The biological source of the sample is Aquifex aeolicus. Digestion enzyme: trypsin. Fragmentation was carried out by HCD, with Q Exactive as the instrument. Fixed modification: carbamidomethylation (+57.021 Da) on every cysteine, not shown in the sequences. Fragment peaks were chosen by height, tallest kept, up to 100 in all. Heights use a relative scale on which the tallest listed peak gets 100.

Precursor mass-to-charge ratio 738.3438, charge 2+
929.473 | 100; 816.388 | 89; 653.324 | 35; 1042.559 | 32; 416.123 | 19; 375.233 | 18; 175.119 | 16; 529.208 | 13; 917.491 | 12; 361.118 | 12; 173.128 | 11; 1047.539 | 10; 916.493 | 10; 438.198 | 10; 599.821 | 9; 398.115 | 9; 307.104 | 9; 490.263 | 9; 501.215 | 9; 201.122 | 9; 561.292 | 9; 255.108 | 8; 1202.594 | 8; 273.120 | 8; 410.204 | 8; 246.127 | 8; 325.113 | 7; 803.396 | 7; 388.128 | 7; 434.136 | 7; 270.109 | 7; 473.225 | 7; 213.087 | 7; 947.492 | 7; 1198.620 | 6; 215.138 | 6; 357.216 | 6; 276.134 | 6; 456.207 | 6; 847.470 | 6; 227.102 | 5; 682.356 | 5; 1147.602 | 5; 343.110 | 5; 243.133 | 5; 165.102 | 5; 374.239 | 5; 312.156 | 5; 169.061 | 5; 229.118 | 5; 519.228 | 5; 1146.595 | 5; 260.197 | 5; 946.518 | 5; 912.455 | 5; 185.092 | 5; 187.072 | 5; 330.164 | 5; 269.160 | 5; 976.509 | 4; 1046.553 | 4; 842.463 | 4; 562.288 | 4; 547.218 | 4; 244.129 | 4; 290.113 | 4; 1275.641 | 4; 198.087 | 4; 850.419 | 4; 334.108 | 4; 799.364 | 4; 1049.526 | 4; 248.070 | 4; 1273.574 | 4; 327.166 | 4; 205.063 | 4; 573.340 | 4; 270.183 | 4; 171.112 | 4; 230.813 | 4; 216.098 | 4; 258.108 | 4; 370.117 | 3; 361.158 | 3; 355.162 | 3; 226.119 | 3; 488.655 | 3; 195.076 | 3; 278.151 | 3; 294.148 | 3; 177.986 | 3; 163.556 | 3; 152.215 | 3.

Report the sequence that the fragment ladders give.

For precursor m/z 738.3438 and charge 2+: neutral mass 1474.673 Da.

Series: y; read from: C-terminus; start: water plus a proton (19.018):
y1 175.119: +156.101 = R
y3 375.233: +200.114 = a mass that would fit L/I + S, or T + V
y4 490.263: +115.030 = D
y5 653.324: +163.061 = Y
y6 816.388: +163.064 = Y
y7 929.473: +113.085 = L/I
y8 1042.559: +113.086 = L/I
y9 1202.594: +160.035 = C(+57.02)
Difference between MH+ and the last y ion: 273.09 = unidentified residues

b series (read from the N-terminus; start 1.007, a proton):
b(n) 187.072: +186.065 = a mass that would fit W, or A + D, or E + G
b(n) 434.136: +247.064 = a mass that would fit C(+57.02) + S
b(n) 547.218: +113.082 = L/I

Given the precursor mass, the b ion at 187.072 and the y ion at 1202.594 break bonds that are 87.02 apart: S

What the steps support is (186.065 Da)SCLLYYD(200.114 Da)R; they leave the rest open. L stands for leucine or isoleucine, which have the same mass.

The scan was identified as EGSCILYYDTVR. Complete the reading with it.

The gap of 186.065 is EG, calculated 186.064.
The gap of 200.114 is TV, calculated 200.116.
The peptide's calculated mass is 1474.676 Da.

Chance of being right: 0.99
Fragment matches: b2-H2O (169.061), internal TV-CO (173.128), y1 (175.119), b2 (187.072), internal TV (201.122), internal SC (248.070), y3 (375.233), b4-H2O (416.123), b4 (434.136), y4 (490.263), b5-H2O (529.208), b5 (547.218), y5 (653.324), y6-NH3 (799.364), y6 (816.388), y7-NH3 (912.455), y7 (929.473), y8 (1042.559), y9 (1202.594)